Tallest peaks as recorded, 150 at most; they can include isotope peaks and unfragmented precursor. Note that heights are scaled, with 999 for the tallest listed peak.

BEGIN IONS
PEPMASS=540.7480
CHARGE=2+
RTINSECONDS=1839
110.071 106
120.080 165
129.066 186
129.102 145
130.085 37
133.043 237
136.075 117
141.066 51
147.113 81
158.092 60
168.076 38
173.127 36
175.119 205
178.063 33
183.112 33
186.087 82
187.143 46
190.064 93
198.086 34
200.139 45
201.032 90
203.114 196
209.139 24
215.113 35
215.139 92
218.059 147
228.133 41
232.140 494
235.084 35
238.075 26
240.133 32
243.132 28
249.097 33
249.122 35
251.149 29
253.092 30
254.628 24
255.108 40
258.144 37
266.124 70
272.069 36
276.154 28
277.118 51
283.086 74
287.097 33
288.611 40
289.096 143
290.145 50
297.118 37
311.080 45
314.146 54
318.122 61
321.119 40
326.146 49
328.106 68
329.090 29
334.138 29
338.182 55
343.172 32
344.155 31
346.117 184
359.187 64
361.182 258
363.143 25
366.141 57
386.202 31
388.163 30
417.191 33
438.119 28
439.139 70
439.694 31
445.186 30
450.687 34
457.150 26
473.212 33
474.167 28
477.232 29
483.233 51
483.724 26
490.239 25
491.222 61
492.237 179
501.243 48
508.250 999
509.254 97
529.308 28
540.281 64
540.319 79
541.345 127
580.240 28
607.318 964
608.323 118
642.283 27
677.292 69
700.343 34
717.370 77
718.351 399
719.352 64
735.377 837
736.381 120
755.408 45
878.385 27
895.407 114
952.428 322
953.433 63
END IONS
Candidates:
1. GAGC[+57.0215]QVFEGR (confidence 99%)
Mods: carbamidomethylation on C4
Molecular formula: C44H69N15O15S
Calculated monoisotopic mass: 1079.4818 Da
Error: -0.4 ppm
Share of listed intensity explained: 69%
Bond coverage: 8 of 9
From protein: Glutathione S-transferase theta-1 (GSTT1, P30711)
Organism: Homo sapiens
Neutral mass: 1079.481 Da
Residues whose order the peaks leave open: G1-A2
Fragment assignments:
175.119	y1
232.140	y2
361.182	y3
508.250	y4
607.318	y5
735.377	y6
895.407	y7
952.428	y8
129.066	b2
186.087	b3
346.117	b4
215.113	y2-NH3
343.172	y3-H2O
344.155	y3-NH3
490.239	y4-H2O
491.222	y4-NH3
717.370	y6-H2O
718.351	y6-NH3
359.187	y6-H2O^2+
878.385	y7-NH3
439.694	y7-NH3^2+
168.076	b3-H2O
328.106	b4-H2O
457.150	b5-NH3
158.092	a3
318.122	a4
190.064	int. GC[+57.0215]-CO
200.139	int. QV-CO
218.059	int. GC[+57.0215]
228.133	int. QV
249.122	int. FE-CO
277.118	int. FE
289.096	int. C[+57.0215]Q
334.138	int. FEG
388.163	int. C[+57.0215]QV
445.186	int. GC[+57.0215]QV
120.080	immonium F
133.043	immonium C(cam)
509.254	y4 13C
608.323	y5 13C
719.352	y6-NH3 13C
736.381	y6 13C
953.433	y8 13C

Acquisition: The specimen is from Homo sapiens. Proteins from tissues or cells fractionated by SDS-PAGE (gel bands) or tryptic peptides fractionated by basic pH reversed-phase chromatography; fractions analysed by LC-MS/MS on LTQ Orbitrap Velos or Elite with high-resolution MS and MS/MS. Sample conditions: clinical group: histologically normal; time: adult; material: B cells; extract: basic reversed-phase peptide fractionation; method: basic reversed-phase fractionation, LTQ Orbitrap Elite; fraction: 19. Fragmented by HCD.